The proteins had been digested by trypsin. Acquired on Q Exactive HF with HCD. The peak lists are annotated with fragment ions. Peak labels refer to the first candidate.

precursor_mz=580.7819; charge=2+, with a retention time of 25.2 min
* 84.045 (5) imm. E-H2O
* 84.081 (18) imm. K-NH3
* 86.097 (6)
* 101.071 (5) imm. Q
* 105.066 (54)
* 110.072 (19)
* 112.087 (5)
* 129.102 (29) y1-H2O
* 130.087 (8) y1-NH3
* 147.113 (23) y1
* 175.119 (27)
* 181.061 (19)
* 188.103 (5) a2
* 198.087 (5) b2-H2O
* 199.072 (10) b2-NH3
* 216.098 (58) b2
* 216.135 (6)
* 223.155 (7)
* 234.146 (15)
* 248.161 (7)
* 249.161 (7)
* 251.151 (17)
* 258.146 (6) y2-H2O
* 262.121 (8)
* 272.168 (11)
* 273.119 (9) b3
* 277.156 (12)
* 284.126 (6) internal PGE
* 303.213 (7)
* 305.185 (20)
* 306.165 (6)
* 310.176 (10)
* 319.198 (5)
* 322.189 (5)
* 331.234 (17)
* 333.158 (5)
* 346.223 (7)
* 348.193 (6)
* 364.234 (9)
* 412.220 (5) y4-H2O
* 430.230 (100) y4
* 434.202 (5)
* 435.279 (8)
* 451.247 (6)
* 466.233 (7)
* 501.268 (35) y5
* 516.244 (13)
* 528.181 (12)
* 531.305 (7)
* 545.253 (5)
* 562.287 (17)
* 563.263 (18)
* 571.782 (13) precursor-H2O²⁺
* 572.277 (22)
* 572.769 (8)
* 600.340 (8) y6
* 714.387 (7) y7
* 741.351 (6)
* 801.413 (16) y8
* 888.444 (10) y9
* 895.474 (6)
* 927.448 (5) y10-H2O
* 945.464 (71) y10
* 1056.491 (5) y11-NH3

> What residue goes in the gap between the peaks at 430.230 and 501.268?
The gap amounts to 71.038; the matching residue is alanine (A) at residue mass 71.037.

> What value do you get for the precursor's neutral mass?
Result 1159.549 Da; calc: (m/z − 1.00728) × 2.

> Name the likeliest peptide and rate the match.
SQGSSNVAPGEK
ID confidence: very strong, 99%
Also possible: none in contention

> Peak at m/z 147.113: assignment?
The ion observed at m/z 147.113 is y1. It represents the last residue (K), charge 1+.

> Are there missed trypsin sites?
No.